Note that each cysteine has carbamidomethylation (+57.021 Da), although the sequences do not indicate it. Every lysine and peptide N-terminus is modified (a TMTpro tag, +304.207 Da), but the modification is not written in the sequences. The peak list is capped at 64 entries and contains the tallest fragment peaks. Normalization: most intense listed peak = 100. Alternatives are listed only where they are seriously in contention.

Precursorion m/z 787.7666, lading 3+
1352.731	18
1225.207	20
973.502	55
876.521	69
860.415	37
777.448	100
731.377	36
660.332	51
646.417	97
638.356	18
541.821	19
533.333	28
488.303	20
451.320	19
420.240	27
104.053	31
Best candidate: DILMVVGNEIIEAPMAWR
Reliability: 99%
Modified residues: only the fixed ones; Calculated mass: 2360.2557 Da; Precursor mass error: +9.4 ppm; Intensity explained: 82%; Backbone bonds with an ion: 9 of 17; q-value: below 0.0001; Source protein: Glycine amidinotransferase, mitochondrial (Gatm, Q9D964); Measured neutral mass: 2360.278 Da
Ion assignments:
777.45  b4
646.42  b3
876.52  b5
973.50  y8
660.33  y5
860.42  y7
731.38  y6
104.05  imm(M)
533.33  b2
420.24  b1

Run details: Sample origin: Mus musculus. The protein sample was treated with trypsin for digestion. Run on Orbitrap Fusion Lumos.